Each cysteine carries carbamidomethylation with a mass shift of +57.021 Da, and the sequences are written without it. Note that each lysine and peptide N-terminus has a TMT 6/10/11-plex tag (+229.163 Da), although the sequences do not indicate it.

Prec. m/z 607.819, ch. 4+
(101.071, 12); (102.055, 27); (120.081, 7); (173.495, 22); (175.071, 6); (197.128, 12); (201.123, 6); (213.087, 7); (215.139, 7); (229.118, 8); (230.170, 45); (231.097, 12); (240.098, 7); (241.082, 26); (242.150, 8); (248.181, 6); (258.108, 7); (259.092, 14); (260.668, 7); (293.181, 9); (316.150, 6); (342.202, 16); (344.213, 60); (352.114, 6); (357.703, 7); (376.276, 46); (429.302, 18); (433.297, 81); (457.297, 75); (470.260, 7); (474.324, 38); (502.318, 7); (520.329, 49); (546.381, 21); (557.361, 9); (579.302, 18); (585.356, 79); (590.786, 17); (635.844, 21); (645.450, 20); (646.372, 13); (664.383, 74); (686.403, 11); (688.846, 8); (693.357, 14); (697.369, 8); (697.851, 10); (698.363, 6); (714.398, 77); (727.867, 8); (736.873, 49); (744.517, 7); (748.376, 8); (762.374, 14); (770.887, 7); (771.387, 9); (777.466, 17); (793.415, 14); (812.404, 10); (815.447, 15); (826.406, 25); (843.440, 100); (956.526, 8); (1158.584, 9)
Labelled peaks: y1 +K (376.276); y2 +G (433.297); y3 +S (520.329); y3^2+ (260.668); y5 +GS (664.383); y6 +L (777.466); y9^2+ +TE(+21.98)Q (579.302); y10^2+ +L (635.844); y11^2+ +D (693.357); y12^2+ +S (736.873); y13^2+ +I (793.415); b1 +N (344.213); b2 +L (457.297); b3 +Q (585.356); b4 +E (714.398); b5 +E (843.440); b6 +I (956.526); b8 +SD (1158.584); y3-H2O (502.318); y5-H2O (646.372); y12-H2O^2+ (727.867); b4-NH3 (697.369); b5-NH3 (826.406); a2 (429.302); a3 (557.361); a4 (686.403); a5 (815.447); int(SS) (175.071); int(LT-H2O) (197.128); int(IS) (201.123); int(LT) (215.139); int(DL) (229.118); int(EE-CO) (231.097); int(QE-H2O) (240.098); int(EE-H2O) (241.082); int(LQ) (242.150); int(QE) (258.108); int(EE) (259.092); int(ISD) (316.150); imm Q (101.071); imm E (102.055); whole tag (230.170)
Proposed sequence: NLQEEISDLTEQLGSSGK with a sodium ion in place of a proton (+21.982 Da); the site is not settled, probability 0.90

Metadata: The specimen is from Sus scrofa domesticus. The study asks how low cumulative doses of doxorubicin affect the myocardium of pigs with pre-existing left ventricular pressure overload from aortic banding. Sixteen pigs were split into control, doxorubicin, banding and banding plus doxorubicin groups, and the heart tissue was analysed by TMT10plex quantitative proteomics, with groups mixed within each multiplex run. The sample: strain: Large White; material: myocardial tissue. The proteins were cleaved with trypsin. Which instrument and fragmentation? Orbitrap Fusion and HCD.